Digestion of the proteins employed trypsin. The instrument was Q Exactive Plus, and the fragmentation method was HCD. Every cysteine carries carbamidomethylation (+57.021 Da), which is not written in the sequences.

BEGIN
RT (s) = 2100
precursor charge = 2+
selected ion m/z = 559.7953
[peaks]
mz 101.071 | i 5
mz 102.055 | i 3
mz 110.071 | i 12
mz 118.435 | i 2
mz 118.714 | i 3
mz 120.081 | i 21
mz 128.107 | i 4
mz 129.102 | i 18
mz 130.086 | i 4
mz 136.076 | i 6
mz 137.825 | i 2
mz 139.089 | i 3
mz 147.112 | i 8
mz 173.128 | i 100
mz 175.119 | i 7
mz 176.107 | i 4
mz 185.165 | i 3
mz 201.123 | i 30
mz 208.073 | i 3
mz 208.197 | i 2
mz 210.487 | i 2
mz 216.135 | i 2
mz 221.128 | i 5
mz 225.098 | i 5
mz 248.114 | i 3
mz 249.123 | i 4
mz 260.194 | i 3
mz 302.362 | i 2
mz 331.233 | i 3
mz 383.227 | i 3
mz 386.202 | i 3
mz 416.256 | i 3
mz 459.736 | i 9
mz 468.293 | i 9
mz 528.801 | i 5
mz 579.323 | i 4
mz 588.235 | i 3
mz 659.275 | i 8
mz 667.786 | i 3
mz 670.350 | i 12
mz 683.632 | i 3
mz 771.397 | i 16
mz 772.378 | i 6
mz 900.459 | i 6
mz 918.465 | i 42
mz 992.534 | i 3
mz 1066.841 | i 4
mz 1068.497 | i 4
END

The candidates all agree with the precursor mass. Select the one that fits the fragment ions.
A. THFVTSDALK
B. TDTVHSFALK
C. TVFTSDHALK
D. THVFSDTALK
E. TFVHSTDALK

C, i.e. TVFTSDHALK.

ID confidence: firm
Peak assignments: 173.128 a2; 918.465 y8; 201.123 b2; 120.081 imm F; 129.102 y1-H2O; 771.397 y7; 670.350 y6; 110.071 imm H; 468.293 y4; 459.736 y8 2+; 147.112 y1; 900.459 y8-H2O; 221.128 int. FT-CO; 130.086 y1-NH3; 249.123 int. FT; 331.233 y3; 260.194 y2; 386.202 y7 2+